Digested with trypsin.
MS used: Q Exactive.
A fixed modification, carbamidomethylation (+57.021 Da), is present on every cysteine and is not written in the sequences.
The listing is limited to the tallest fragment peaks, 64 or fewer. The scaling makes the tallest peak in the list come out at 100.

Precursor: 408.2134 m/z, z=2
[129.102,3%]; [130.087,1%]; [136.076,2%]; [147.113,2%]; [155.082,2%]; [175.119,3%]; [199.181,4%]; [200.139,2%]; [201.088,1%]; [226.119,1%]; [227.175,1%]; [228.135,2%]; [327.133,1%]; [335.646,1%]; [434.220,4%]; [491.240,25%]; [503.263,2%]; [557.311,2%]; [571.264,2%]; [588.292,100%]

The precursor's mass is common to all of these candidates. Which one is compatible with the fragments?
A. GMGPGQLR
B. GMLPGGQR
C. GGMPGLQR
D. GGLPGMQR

Selected: D, GGLPGMQR. Matched b and y fragment ions: 1 for A, 1 for B, 1 for C and 5 for D.

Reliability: firm, 98%
Peak annotations: y5 at 588.29, y4 at 491.24, y3 at 434.22, y1 at 175.12, y5-NH3 at 571.26, a3 at 200.14, int. PG at 155.08, b3 at 228.14